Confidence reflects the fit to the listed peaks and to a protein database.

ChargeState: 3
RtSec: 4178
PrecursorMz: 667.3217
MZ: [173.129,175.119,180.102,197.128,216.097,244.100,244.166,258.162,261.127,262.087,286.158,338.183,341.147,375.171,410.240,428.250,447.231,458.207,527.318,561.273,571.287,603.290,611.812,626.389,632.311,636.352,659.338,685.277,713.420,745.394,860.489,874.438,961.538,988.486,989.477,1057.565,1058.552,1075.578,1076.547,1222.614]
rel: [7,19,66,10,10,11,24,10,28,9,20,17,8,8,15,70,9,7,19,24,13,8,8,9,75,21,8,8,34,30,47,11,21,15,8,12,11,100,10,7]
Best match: VWLD(cam)PNETNEIANANSR - 55%; alternatively (cam)-VWLDPNETNEIANANSR - 10%; alternatively VWLDPNE(cam)TNEIANANSR - 5%; alternatively none of these - 30%
The doubt is over which residue is modified.
Observed mass: 1998.943 Da
Explained peaks for the first candidate:
175.119,y1
258.162,a2
286.158,b2
341.147,PNE internal
447.231,y4
561.273,y5
571.287,b4
632.311,y6
685.277,PNETNE internal
745.394,y7
874.438,y8
988.486,y9

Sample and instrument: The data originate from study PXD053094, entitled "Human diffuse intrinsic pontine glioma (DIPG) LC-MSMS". Taxon: Homo sapiens. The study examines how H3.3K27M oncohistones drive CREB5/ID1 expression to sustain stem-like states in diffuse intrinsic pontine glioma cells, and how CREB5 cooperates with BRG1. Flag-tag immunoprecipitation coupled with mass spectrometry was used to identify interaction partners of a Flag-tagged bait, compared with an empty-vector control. Sample details: material: anti-Flag immunoprecipitate from whole-cell lysate; extract: Flag affinity pull-down, SDS-PAGE gel bands. Enzyme: trypsin. The instrument in this experiment was Q Exactive HF; ions were fragmented by HCD.